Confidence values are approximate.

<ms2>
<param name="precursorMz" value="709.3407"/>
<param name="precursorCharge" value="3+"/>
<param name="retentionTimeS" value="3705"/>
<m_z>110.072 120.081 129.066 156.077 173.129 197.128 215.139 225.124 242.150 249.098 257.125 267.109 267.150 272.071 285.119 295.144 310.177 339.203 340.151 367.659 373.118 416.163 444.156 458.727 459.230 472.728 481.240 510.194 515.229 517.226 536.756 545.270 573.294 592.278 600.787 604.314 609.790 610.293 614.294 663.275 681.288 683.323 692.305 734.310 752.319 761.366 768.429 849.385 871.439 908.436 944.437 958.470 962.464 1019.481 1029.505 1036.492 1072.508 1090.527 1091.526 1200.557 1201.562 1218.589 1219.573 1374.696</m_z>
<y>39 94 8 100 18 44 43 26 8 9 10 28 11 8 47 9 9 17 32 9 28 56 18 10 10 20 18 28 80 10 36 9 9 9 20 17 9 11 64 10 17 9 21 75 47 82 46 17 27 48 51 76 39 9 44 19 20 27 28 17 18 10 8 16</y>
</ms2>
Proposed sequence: [Acetyl]-SLDADHAPLQQFFVVMEH - 99%
Formula: C96H140N24O29S; Cleavages seen: 12 of 17; Organism: Homo sapiens
Fragment ions: 110.07 [imm H] | 120.08 [imm F] | 156.08 [y1] | 215.14 [a2] | 225.12 [b2-H2O] | 242.15 [int(LQ)] | 257.13 [int(QQ)] | 267.11 [y2-H2O] | 267.15 [int(FF-CO)] | 285.12 [y2] | 295.14 [int(FF)] | 339.20 [int(PLQ)] | 340.15 [b3-H2O] | 367.66 [b7-H2O++] | 416.16 [y3] | 459.23 [int(VVME)] | 472.73 [b9-H2O++] | 515.23 [y4] | 536.76 [b10-H2O++] | 600.79 [b11-H2O++] | 609.79 [b11++] | 610.29 [b11++ isotope] | 614.29 [y5] | 663.28 [b6-H2O] | 681.29 [b6] | 683.32 [b12++] | 734.31 [b7-H2O] | 752.32 [b7] | 761.37 [y6] | 849.39 [b8] | 908.44 [y7] | 944.44 [b9-H2O] | 962.46 [b9] | 1019.48 [y8-NH3] | 1036.49 [y8] | 1072.51 [b10-H2O] | 1090.53 [b10] | 1091.53 [b10 isotope] | 1200.56 [b11-H2O] | 1201.56 [b11-NH3] | 1218.59 [b11] | 1374.70 [y11]

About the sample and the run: Sample from Homo sapiens. Acquired with HCD fragmentation.